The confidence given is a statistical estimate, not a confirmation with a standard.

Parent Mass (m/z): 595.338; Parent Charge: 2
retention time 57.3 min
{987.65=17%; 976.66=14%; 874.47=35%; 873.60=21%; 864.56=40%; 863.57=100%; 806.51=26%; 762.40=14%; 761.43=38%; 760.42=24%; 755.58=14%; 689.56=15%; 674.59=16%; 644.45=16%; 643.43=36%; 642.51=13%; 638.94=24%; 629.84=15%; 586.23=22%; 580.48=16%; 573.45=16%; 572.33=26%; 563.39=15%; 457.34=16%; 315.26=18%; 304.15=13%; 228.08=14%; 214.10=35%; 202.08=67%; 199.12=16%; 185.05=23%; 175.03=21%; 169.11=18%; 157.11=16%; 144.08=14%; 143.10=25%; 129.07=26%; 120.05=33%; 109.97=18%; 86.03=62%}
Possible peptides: {"AAAIGYAGIGGLR": "99%"}
Share of listed intensity explained: 46%
Bond coverage: 7 of 12
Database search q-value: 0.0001
Protein's organism: Toxoplasma gondii
Identified fragments:
m/z 86.03: imm(L/I)
m/z 143.10: b2
m/z 157.11: y1-H2O
m/z 175.03: y1
m/z 214.10: b3
m/z 572.33: y6
m/z 586.23: precursor-H2O++
m/z 643.43: y7
m/z 644.45: y7 iso1
m/z 760.42: a9
m/z 806.51: y8
m/z 863.57: y9
m/z 864.56: y9 iso1
m/z 976.66: y10

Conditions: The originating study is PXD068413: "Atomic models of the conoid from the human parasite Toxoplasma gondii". Sampled organism(s): Toxoplasma gondii. The sample was digested using trypsin. Run on Orbitrap Eclipse. Expect fragment mass errors of up to 0.5 m/z.